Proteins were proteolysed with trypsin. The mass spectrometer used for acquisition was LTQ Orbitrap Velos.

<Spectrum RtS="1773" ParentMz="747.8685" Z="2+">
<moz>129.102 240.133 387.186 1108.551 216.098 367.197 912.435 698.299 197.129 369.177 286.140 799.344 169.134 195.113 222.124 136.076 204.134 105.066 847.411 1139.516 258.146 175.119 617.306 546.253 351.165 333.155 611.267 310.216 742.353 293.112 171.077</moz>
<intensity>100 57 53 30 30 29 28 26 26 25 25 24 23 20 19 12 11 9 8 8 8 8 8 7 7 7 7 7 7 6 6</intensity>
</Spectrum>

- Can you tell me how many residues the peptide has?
  A total of 13 residues.

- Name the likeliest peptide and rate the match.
  EKEPVLTSEDYGK 0.99

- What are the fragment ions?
  y(2) at 204.134, y(3) at 367.197, y(5) at 611.267, y(6) at 698.299, y(7) at 799.344, y(8) at 912.435, y(10) at 1108.551, b(2) at 258.146, b(3) at 387.186, y(1)-H2O at 129.102, b(2)-H2O at 240.133, b(3)-H2O at 369.177, int. PV-CO at 169.134, int. PV at 197.129, imm. Y at 136.076

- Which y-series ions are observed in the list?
  y2, y3, y5, y6, y7, y8 and y10.

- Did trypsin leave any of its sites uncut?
  Missed cleavage count: 1; located after K2.

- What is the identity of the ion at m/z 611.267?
  That's y(5) at m/z 611.267, in other words the last 5 residues (EDYGK), charge 1+.

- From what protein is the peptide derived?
  Spectrin alpha chain, erythrocytic 1 (SPTA1, P02549), residues 282 to 294.